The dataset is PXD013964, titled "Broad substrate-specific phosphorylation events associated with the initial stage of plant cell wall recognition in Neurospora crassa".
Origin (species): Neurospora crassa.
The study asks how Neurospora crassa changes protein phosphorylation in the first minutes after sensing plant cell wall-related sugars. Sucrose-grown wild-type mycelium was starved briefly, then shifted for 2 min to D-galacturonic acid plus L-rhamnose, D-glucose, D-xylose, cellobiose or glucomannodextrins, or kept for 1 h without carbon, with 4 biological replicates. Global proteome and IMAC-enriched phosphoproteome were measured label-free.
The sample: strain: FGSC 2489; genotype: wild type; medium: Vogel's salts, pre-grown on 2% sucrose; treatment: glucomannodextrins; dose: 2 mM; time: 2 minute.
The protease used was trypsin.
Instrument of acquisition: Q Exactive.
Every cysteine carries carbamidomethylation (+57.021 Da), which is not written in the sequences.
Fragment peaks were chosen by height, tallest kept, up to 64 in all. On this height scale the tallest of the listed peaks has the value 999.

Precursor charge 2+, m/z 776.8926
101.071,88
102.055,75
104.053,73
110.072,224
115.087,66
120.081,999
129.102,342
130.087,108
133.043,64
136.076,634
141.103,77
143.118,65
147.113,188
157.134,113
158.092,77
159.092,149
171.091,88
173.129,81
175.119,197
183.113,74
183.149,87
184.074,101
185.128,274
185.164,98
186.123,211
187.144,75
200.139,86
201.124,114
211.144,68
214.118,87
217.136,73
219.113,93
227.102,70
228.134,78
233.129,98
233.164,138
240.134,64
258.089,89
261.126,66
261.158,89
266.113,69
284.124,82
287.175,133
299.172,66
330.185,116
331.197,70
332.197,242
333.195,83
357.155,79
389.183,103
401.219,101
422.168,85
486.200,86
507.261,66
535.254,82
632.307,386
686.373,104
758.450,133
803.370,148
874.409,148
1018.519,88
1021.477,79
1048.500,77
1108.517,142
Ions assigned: 147.113 (y1), 535.254 (y4), 632.307 (y5), 803.370 (y7), 874.409 (y8), 1021.477 (y9), 1108.517 (y10), 185.128 (b2), 332.197 (b3), 129.102 (y1-H2O), 130.087 (y1-NH3), 157.134 (a2), 486.200 (int. PCVE), 102.055 (imm E), 120.081 (imm F), 133.043 (imm C(cam))
Top hit: LAFLSFAGNPCVEK
Confidence in the match: very strong, 99%
Theoretical neutral mass: 1551.7756 Da | Mass error: -3.2 ppm | Explained intensity: 40% | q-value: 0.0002 | Protein: Serine/threonine protein kinase (tkl-1, Q7S5N5) | Protein positions: 180-193 | Species: Neurospora crassa | Observed mass: 1551.771 Da | Order not shown by the fragments: L1-A2, G8-N9, C11-E13